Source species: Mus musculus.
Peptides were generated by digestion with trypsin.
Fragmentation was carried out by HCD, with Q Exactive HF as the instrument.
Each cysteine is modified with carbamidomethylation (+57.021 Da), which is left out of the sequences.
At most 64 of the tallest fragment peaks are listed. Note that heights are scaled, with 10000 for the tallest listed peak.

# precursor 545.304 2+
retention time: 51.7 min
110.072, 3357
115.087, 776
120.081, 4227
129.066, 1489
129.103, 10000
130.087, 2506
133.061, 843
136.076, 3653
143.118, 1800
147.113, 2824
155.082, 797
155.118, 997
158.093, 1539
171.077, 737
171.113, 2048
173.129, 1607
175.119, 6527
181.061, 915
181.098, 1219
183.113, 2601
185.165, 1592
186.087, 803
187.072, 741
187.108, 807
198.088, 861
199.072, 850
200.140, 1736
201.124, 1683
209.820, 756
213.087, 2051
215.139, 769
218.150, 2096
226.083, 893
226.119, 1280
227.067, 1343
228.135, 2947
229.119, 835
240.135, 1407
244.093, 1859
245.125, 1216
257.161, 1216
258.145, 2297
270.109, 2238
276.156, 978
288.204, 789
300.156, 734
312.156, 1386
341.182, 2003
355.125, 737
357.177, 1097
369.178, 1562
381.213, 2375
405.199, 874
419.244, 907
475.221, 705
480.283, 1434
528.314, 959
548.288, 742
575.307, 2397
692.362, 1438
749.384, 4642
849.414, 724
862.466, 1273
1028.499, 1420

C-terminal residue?
The residue is lysine (K).

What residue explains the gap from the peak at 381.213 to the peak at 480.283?
Subtraction gives 99.070, which matches the residue mass of valine (V) (99.068).

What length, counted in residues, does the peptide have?
11 residues.

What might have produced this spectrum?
{"AGVIGPDVYAK": "99%"}

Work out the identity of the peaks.
129.07 [b2], 129.10 [y1-H2O], 130.09 [y1-NH3], 136.08 [immonium Y], 147.11 [y1], 200.14 [a3], 201.12 [y2-NH3], 218.15 [y2], 228.14 [b3], 270.11 [int GPD], 312.16 [int PDV], 369.18 [int GPDV], 381.21 [y3], 475.22 [int PDVY], 480.28 [y4], 692.36 [y6], 749.38 [y7], 862.47 [y8]

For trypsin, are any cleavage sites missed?
None present.

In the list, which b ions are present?
b2 and b3.